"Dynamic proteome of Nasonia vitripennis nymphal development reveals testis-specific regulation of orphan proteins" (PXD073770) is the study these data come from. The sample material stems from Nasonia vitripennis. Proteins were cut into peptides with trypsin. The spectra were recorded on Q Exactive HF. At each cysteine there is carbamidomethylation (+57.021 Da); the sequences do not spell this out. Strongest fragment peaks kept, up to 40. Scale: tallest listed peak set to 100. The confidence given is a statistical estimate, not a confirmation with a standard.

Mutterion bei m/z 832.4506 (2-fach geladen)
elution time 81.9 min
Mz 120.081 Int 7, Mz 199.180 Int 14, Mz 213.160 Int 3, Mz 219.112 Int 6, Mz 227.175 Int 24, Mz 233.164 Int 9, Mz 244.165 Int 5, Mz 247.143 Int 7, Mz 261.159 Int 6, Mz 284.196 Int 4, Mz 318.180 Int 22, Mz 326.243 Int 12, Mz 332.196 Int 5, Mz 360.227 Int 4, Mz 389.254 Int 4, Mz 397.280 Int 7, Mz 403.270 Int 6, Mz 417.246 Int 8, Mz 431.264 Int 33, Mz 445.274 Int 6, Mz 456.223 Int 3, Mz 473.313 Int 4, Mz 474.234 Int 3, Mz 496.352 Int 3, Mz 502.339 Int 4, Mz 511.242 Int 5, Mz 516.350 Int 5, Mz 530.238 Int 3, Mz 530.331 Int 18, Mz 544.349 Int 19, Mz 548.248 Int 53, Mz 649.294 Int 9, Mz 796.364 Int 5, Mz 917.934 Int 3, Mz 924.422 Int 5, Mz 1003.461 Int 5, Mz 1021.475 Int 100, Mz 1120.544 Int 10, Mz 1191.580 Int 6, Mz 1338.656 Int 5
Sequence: IIVFAVPGAFTPGCSK
Reliability: confident
PTMs: only the fixed ones
Molecular formula: C78H122N18O20S
Monoisotopic mass: 1662.8803 Da
Explained intensity: 82%
Bonds covered: 9 of 15
Source protein: Peroxiredoxin-5 (100115662, A0A7M7H9Y3)
Protein positions: 121-136
Organism: Nasonia vitripennis
Precursor neutral mass: 1662.887 Da
Fragment ions:
Mz 120.081 Int 7 [immonium F], Mz 199.180 Int 14 [a2], Mz 213.160 Int 3 [IV internal], Mz 219.112 Int 6 [FA internal], Mz 227.175 Int 24 [b2], Mz 233.164 Int 9 [unassigned], Mz 244.165 Int 5 [unassigned], Mz 247.143 Int 7 [VF internal], Mz 261.159 Int 6 [unassigned], Mz 284.196 Int 4 [unassigned], Mz 318.180 Int 22 [VFA internal], Mz 326.243 Int 12 [b3], Mz 332.196 Int 5 [unassigned], Mz 360.227 Int 4 [IVF internal], Mz 389.254 Int 4 [unassigned], Mz 397.280 Int 7 [unassigned], Mz 403.270 Int 6 [unassigned], Mz 417.246 Int 8 [VFAV internal], Mz 431.264 Int 33 [IVFA internal], Mz 445.274 Int 6 [unassigned], Mz 456.223 Int 3 [unassigned], Mz 473.313 Int 4 [b4], Mz 474.234 Int 3 [PGAFT internal], Mz 496.352 Int 3 [unassigned], Mz 502.339 Int 4 [unassigned], Mz 511.242 Int 5 [y10++], Mz 516.350 Int 5 [a5], Mz 530.238 Int 3 [y5-H2O], Mz 530.331 Int 18 [unassigned], Mz 544.349 Int 19 [b5], Mz 548.248 Int 53 [y5], Mz 649.294 Int 9 [y6], Mz 796.364 Int 5 [y7], Mz 917.934 Int 3 [unassigned], Mz 924.422 Int 5 [y9], Mz 1003.461 Int 5 [y10-H2O], Mz 1021.475 Int 100 [y10], Mz 1120.544 Int 10 [y11], Mz 1191.580 Int 6 [y12], Mz 1338.656 Int 5 [y13]